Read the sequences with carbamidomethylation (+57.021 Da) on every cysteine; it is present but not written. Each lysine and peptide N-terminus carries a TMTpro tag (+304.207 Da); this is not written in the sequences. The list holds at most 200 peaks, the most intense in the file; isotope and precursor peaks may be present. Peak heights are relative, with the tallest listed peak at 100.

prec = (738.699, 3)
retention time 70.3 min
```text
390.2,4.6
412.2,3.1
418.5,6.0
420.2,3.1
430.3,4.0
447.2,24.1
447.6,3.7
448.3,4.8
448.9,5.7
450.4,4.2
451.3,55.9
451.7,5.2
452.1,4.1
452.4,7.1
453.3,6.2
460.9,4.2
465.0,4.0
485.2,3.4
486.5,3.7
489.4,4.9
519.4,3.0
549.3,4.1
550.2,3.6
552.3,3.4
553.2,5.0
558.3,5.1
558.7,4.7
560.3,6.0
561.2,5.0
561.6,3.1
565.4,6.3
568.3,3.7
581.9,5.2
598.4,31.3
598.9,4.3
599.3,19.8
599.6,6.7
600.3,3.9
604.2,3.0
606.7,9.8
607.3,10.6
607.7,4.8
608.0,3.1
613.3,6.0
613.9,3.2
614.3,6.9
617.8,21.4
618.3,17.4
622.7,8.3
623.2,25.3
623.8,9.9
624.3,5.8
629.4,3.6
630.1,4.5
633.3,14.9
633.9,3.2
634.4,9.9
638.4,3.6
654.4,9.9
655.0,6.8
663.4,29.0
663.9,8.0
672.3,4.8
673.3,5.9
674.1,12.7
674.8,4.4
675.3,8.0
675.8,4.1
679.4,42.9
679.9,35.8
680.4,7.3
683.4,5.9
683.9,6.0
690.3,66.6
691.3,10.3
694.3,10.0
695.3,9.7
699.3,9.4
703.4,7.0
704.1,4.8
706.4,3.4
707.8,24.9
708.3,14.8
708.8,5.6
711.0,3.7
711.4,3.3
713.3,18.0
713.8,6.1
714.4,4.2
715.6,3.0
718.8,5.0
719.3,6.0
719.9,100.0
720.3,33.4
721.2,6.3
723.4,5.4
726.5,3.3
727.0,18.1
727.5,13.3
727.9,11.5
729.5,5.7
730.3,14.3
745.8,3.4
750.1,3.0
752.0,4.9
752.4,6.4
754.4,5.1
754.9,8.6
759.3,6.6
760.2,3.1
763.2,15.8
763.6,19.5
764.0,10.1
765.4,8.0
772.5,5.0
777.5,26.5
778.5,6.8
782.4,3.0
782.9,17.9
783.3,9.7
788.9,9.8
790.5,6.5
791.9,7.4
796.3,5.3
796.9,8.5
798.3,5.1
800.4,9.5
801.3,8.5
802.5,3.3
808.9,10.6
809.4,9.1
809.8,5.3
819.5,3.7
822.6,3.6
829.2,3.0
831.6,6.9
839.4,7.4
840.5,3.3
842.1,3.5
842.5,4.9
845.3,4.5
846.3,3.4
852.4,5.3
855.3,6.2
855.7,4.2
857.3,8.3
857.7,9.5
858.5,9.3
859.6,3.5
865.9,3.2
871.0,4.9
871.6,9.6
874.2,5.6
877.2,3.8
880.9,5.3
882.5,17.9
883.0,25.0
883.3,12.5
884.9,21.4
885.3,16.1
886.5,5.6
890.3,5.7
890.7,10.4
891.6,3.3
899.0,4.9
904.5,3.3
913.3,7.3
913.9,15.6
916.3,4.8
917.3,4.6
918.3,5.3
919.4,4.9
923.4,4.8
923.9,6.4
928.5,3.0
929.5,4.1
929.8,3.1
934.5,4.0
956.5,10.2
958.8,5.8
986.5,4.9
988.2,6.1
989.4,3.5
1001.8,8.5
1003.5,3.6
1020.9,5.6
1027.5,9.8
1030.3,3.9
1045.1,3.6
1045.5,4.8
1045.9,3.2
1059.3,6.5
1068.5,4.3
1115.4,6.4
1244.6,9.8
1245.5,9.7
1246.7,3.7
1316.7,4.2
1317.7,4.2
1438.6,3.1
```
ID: CYVDGSEEIGSDFK
Probability: 90%
Competing matches: -
Mods: only the fixed ones | Elemental formula: C84[13C]14H150N18[15N]4O33S | Intensity explained: 17% | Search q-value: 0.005 | Protein: Coxsackievirus and adenovirus receptor (CXADR, P78310) | Stretches of unproven order: C1-V3, D4-S6
Peak identities:
y1 451.3
b9++ 679.4
y2 598.4
b8++ 623.2
b10++ 707.8
y3 713.3
b13++ 882.5
b3 727.5
b12++ 808.9
b8 1244.6
y4-NH3 783.3
b8 13C 1245.5
y4 800.4
y5 857.3
b7 1115.4
b6 986.5

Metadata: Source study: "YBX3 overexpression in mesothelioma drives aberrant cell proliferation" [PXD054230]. Source organism: Homo sapiens. The study examines changes in RNA-binding proteins in malignant pleural mesothelioma using orthogonal organic phase separation (OOPS). Interfaces (RNA-bound proteins) and inputs (total proteome) of three patient-derived mesothelioma cell lines and healthy primary control cells grown under standard conditions were TMT-multiplexed and analysed, with each deposited result covering all cell lines. Sample conditions: material: cultured cells; mixed conditions: mesothelioma patient-derived cell lines 7T, 8T, 13T and healthy primary control cells. Proteolysis: trypsin. The fragmentation method was CID, and the measurements were made on Orbitrap Fusion Lumos. Fragment tolerance: 0.5 m/z.